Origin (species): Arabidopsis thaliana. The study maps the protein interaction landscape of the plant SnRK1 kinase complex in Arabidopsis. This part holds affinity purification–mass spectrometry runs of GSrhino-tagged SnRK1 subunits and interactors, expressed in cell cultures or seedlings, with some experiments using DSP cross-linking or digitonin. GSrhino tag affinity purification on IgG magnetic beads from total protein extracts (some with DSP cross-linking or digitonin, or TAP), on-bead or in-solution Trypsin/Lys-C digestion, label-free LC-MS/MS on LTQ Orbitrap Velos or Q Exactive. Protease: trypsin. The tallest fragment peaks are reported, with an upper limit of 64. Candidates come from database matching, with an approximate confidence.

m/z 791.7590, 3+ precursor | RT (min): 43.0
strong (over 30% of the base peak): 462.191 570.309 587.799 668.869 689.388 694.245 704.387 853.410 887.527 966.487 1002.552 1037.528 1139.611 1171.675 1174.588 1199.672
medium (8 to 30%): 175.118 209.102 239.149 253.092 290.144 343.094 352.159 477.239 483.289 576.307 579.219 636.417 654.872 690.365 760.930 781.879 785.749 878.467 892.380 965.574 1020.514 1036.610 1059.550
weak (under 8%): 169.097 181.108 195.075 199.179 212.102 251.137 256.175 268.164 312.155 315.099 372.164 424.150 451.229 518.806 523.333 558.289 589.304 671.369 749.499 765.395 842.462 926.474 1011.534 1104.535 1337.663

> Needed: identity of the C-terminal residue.
Residue: arginine (R).

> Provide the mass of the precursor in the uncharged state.
2372.255 Da, obtained as 3 × (m/z − 1.00728).

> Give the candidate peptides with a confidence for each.
VRPAVLITDAYHALYTNQTAR
Estimated confidence: 99%

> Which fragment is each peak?
169.097  internal-PA
175.118  y1
181.108  internal-HA-CO
209.102  internal-HA
239.149  b2-NH3
256.175  b2
268.164  internal-PAV
372.164  internal-AYH
483.289  b9++
518.806  b10++
523.333  b5
587.799  y10++
589.304  y5
636.417  b6
668.869  b12++
704.387  b13++
749.499  b7
760.930  b14++
785.749  precursor-H2O+++
842.462  b15++
853.410  y7
965.574  b9
966.487  y8
1020.514  y9-NH3
1036.610  b10
1037.528  y9
1059.550  y19++
1171.675  a11
1174.588  y10
1199.672  b11
1337.663  y11

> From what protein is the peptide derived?
Cleavage and polyadenylation specificity factor subunit 2 (CPSF100, Q9LKF9), residues 192 to 212; it is shared, with other genes numbering 3.